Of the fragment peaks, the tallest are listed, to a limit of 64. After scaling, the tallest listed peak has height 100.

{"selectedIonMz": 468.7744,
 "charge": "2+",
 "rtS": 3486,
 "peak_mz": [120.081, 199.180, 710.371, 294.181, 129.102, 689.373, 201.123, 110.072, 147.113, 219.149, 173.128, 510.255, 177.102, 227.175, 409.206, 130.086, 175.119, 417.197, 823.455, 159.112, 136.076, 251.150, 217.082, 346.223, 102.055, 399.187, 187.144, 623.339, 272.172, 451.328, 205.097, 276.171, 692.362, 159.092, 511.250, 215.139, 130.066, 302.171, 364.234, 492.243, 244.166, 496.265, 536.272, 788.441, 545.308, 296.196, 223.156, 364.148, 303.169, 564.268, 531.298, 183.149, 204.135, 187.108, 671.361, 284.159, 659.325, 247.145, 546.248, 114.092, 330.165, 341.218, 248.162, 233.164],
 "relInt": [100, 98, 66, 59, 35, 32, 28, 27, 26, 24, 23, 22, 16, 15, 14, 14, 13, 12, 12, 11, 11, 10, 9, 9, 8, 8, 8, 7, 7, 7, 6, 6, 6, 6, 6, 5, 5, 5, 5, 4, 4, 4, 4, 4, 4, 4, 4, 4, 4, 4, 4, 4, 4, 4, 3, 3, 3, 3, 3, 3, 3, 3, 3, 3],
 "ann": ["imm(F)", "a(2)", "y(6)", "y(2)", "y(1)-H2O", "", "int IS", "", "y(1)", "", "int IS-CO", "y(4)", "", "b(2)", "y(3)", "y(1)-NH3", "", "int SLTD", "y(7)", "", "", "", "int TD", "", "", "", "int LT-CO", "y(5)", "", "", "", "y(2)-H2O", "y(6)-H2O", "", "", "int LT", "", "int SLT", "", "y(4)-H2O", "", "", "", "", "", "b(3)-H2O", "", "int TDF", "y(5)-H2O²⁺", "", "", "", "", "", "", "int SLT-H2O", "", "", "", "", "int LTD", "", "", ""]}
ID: IISLTDFK - confident, 99%
Molecular formula: C44H73N9O13; Calculated mass: 935.5328 Da; Mass error: +1.6 ppm; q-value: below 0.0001; Protein's organism: Drosophila melanogaster; Precursor neutral mass: 935.534 Da; Order not shown by the fragments: none

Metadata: This sample is of Drosophila melanogaster origin. Digestion of the proteins employed trypsin. Data were collected with HCD fragmentation on Q Exactive.